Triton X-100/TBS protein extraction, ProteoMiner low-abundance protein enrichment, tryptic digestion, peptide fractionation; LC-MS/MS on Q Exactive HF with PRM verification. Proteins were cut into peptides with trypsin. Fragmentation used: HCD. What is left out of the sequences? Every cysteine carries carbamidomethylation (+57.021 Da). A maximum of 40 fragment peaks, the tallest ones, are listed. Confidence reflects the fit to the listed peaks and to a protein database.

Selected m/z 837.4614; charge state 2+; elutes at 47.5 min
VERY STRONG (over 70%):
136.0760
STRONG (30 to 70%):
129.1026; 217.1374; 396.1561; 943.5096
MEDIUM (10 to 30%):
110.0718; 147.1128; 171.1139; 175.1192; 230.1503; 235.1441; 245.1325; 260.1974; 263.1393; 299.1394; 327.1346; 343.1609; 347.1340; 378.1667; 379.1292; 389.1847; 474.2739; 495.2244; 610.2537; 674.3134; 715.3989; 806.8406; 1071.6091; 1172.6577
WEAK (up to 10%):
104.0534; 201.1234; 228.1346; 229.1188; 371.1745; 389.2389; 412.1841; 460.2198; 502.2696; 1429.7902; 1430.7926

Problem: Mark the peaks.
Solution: [(104.0534, "immonium M"), (129.1026, "y1-H2O"), (147.1128, "y1"), (217.1374, "a2"), (245.1325, "b2"), (260.1974, "y2"), (371.1745, "b4-H2O"), (389.1847, "b4"), (389.2389, "y3"), (474.2739, "a5"), (502.2696, "b5"), (715.3989, "y14^2+"), (943.5096, "y9"), (1071.6091, "y10"), (1172.6577, "y11"), (1429.7902, "y14"), (1430.7926, "y14 isotope")]

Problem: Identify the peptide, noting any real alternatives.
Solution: MISGITKPTAGEVELK
Chance of being right: 99%